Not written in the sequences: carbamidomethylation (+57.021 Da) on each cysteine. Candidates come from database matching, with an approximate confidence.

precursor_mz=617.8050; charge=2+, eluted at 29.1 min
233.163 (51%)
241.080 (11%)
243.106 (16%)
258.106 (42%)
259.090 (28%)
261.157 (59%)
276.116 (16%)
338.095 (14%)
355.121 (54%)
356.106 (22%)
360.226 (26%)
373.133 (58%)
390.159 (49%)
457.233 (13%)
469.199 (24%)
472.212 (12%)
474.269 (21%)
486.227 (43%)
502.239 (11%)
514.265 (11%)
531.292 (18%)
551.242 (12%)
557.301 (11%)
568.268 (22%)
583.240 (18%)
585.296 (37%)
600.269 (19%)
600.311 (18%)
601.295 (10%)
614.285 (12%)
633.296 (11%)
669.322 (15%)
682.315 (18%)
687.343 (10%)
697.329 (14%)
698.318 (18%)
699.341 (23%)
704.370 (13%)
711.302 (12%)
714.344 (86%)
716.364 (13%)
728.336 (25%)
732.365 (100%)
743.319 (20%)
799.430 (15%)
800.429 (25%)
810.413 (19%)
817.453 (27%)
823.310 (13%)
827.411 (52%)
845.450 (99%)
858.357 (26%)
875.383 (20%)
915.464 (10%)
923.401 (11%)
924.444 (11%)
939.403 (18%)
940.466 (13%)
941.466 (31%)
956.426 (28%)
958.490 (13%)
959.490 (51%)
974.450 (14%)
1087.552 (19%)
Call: FIVNGSNINQE - 99%
Formula: C53H83N15O19; Monoisotopic mass: 1233.5990 Da; Precursor error: -2.8 ppm; Matched intensity: 59%; Cleavages seen: 8 of 10; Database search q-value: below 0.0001
Ions assigned:
233.163 (51%) a2
241.080 (11%) n/a
243.106 (16%) int(NQ)
258.106 (42%) y2-H2O
259.090 (28%) y2-NH3
261.157 (59%) b2
276.116 (16%) y2
338.095 (14%) n/a
355.121 (54%) n/a
356.106 (22%) n/a
360.226 (26%) b3
373.133 (58%) y3-NH3
390.159 (49%) y3
457.233 (13%) n/a
469.199 (24%) n/a
472.212 (12%) n/a
474.269 (21%) b4
486.227 (43%) n/a
502.239 (11%) n/a
514.265 (11%) b5-NH3
531.292 (18%) b5
551.242 (12%) n/a
557.301 (11%) n/a
568.268 (22%) n/a
583.240 (18%) n/a
585.296 (37%) n/a
600.269 (19%) y5-NH3
600.311 (18%) b6-H2O
601.295 (10%) b6-NH3
614.285 (12%) n/a
633.296 (11%) n/a
669.322 (15%) n/a
682.315 (18%) n/a
687.343 (10%) n/a
697.329 (14%) n/a
698.318 (18%) n/a
699.341 (23%) n/a
704.370 (13%) a7
711.302 (12%) n/a
714.344 (86%) b7-H2O
716.364 (13%) n/a
728.336 (25%) n/a
732.365 (100%) b7
743.319 (20%) y7-H2O
799.430 (15%) n/a
800.429 (25%) n/a
810.413 (19%) n/a
817.453 (27%) a8
823.310 (13%) n/a
827.411 (52%) n/a
845.450 (99%) b8
858.357 (26%) y8-NH3
875.383 (20%) y8
915.464 (10%) n/a
923.401 (11%) n/a
924.444 (11%) n/a
939.403 (18%) n/a
940.466 (13%) n/a
941.466 (31%) b9-H2O
956.426 (28%) y9-H2O
958.490 (13%) n/a
959.490 (51%) b9
974.450 (14%) y9
1087.552 (19%) b10

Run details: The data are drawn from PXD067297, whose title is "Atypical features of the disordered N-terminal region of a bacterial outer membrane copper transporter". Sampled organism(s): Caulobacter vibrioides NA1000. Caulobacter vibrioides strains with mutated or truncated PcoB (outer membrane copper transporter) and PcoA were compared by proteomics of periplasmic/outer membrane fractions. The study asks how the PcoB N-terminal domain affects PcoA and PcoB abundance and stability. Sample conditions: strain: NA1000; medium: PYE. Cleaved with trypsin. What were the spectra measured on? timsTOF Pro.